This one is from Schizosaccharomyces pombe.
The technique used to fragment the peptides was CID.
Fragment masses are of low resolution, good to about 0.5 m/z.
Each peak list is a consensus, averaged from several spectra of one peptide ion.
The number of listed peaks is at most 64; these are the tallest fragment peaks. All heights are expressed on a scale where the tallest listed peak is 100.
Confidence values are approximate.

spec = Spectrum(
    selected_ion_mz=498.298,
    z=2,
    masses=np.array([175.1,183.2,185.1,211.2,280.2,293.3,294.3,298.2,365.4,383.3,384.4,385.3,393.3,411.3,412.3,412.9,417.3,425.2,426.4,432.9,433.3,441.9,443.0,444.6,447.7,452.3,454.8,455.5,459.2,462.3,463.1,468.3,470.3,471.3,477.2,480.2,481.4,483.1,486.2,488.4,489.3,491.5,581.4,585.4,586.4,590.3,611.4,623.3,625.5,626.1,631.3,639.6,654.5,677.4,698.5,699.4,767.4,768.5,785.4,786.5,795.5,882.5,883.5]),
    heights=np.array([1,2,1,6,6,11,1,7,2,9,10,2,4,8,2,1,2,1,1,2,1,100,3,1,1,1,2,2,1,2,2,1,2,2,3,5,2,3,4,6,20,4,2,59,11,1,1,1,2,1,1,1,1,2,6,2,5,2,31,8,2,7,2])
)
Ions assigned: y4+ 488.4 | y5+ 585.4 | y5++ 293.3 | y6+ 698.5 | y7+ 785.4 | y8+ 882.5 | y8++ 441.9 | b2+ 211.2 | b3+ 298.2 | b4+ 411.3 | y4-H2O+ 470.3 | y7-H2O+ 767.4 | y7-H2O++ 384.4 | b3-H2O+ 280.2 | a2+ 183.2 | a4+ 383.3 | precursor-H2O++ 489.3 | b4+ iso1 412.3 | y5+ iso1 586.4 | y6+ iso1 699.4 | y7+ iso1 786.5 | y8+ iso1 883.5
Sequences that fit: {"IPSLPALER": "99%"}
Modifications: none
Elemental formula: C45H78N12O13
Calculated mass: 994.5811 Da
Protein match: Probable coatomer subunit gamma (sec21, P87140)
Order not shown by the fragments: A6-R9